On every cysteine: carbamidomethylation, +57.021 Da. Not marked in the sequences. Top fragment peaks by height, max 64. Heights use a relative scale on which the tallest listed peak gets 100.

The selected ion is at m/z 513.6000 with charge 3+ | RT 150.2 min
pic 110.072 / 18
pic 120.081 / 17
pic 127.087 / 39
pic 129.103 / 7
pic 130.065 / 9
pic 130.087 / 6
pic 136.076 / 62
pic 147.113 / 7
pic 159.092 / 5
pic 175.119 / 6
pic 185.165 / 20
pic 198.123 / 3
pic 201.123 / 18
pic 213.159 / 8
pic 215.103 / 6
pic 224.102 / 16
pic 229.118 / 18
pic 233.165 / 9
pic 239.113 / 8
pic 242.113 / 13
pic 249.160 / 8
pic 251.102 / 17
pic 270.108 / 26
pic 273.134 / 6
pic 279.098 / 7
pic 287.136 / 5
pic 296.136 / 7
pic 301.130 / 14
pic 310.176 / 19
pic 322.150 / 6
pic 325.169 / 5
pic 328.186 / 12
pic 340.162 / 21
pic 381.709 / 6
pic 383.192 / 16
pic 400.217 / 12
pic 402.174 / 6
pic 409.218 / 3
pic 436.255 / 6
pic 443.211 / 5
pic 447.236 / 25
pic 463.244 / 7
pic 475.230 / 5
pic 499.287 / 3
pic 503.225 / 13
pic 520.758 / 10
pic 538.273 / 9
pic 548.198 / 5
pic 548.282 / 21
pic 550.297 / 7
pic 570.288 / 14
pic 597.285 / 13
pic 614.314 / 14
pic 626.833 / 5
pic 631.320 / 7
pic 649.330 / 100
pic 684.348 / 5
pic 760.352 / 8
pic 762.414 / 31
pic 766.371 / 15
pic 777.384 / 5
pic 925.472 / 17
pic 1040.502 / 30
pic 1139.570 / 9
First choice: [Carbamyl]-KDLVDYITTHYK - 0.99
Mass error: +0.3 ppm
Matched intensity: 81%
Protein match: Mitochondrial-processing peptidase subunit beta (PMPCB, O75439)
Protein positions: 224-235
Observed mass: 1537.778 Da
Order taken from the database: none
Identified fragments: 147.113 = y1; 310.176 = y2; 447.236 = y3; 548.282 = y4; 649.330 = y5; 325.169 = y5++; 762.414 = y6; 381.709 = y6++; 925.472 = y7; 463.244 = y7++; 1040.502 = y8; 520.758 = y8++; 1139.570 = y9; 570.288 = y9++; 626.833 = y10++; 684.348 = y11++; 287.136 = b2; 400.217 = b3; 499.287 = b4; 614.314 = b5; 777.384 = b6; 129.103 = y1-H2O; 130.087 = y1-NH3; 631.320 = y5-H2O; 270.108 = b2-NH3; 383.192 = b3-NH3; 597.285 = b5-NH3; 760.352 = b6-NH3; 538.273 = b9-NH3++; 185.165 = internal-LV-CO; 201.123 = internal-DL-CO; 213.159 = internal-LV; 215.103 = internal-VD; 229.118 = internal-DL; 239.113 = internal-TH; 251.102 = internal-DY-CO; 273.134 = internal-HY-CO; 279.098 = internal-DY; 301.130 = internal-HY; 322.150 = internal-TTH-H2O; 328.186 = internal-DLV; 340.162 = internal-TTH; 402.174 = internal-THY; 443.211 = internal-DLVD; 503.225 = internal-TTHY; 110.072 = immonium H; 136.076 = immonium Y

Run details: This one is from Homo sapiens. Nuclear extracts pulled down with allele-specific DNA baits, dimethyl labelled or label-free, digested; nanoLC-MS/MS on Q Exactive. Nuclear proteome by FASP and strong anion exchange fractionation, 4 h gradient. The sample: strain: LoVo. Protease: trypsin. Fragmentation = HCD.